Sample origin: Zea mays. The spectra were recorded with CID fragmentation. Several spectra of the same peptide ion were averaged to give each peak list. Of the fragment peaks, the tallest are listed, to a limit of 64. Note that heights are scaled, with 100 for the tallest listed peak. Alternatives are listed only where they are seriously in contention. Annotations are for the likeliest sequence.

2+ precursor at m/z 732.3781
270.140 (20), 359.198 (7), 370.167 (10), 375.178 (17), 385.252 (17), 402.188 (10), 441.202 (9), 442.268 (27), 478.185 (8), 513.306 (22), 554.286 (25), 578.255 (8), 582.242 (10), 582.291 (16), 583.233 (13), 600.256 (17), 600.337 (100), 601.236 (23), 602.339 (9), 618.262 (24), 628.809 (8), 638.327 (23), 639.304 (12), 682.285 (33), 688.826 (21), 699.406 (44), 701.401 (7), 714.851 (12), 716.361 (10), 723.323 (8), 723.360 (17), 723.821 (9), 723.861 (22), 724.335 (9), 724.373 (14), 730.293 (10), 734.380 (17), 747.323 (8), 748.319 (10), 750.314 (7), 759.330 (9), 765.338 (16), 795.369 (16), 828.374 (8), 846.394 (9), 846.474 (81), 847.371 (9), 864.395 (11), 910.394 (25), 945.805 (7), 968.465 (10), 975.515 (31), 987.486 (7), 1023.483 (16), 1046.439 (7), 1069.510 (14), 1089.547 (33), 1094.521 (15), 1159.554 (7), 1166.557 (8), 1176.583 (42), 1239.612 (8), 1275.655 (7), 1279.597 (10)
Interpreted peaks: y3 = 385.252 | y4 = 442.268 | y5 = 513.306 | y6 = 600.337 | y7 = 699.406 | y8 = 846.474 | y9 = 975.515 | y10 = 1089.547 | y11 = 1176.583 | y12 = 1275.655 | y12 2+ = 638.327 | b4 = 375.178 | b6 = 618.262 | b7 = 765.338 | b8 = 864.395 | b3-H2O = 270.140 | b6-H2O = 600.256 | b6-NH3 = 601.236 | b7-H2O = 747.323 | b7-NH3 = 748.319 | b8-H2O = 846.394 | b8-NH3 = 847.371 | parent-H2O 2+ = 723.360 | parent-NH3 2+ = 723.861 | TVSN internal = 402.188 | SNEF internal = 478.185 | parent-NH3 2+ isotope = 724.373
Likeliest peptide: STVSNEFVSAGPIR [0.99]
Modifications: none
Molecular formula: C63H102N18O22
Calculated mass: 1462.7416 Da
Matched intensity: 60%
Backbone bonds with an ion: 10 of 13